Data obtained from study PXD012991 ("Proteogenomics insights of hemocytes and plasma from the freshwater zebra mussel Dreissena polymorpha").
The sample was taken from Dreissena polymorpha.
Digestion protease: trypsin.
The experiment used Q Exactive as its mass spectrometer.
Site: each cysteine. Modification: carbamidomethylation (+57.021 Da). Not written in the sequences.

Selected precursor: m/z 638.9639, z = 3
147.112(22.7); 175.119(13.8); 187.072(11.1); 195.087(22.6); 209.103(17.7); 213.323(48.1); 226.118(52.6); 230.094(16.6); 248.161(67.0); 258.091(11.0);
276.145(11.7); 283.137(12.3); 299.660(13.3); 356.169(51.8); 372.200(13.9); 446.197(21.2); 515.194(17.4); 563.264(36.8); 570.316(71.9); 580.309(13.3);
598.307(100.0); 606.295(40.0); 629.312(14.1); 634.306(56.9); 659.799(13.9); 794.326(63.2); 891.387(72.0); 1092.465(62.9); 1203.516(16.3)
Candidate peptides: {"GGKFAHPQGGSPCAGEETK": 0.90}
Modified residues: only the fixed ones
Elemental formula: C80H123N25O28S
Theoretical neutral mass: 1913.8690 Da
Share of listed intensity explained: 83%
Bonds covered: 8 of 18
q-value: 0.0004
Protein match: Uncharacterized protein (DPMN_089093, A0A9D4KVR5)
Position in protein: 104-122
Taxon: Dreissena polymorpha
Observed mass: 1913.870 Da
Residues whose order the peaks leave open: G1-H6, P7-Q8, G9-S11, G15-E17
Fragment matches:
147.112  y1
187.072  internal-GE
209.103  internal-AH
226.118  b3-NH3
230.094  internal-PC-CO
248.161  y2
258.091  internal-PC
283.137  internal-PQG
299.660  b6++
356.169  internal-FAH
372.200  b4-H2O
446.197  y8++
515.194  internal-PCAGE
563.264  y5
570.316  a6
580.309  b6-H2O
598.307  b6
634.306  y6
794.326  y7
891.387  y8
1092.465  y11
1203.516  y12-NH3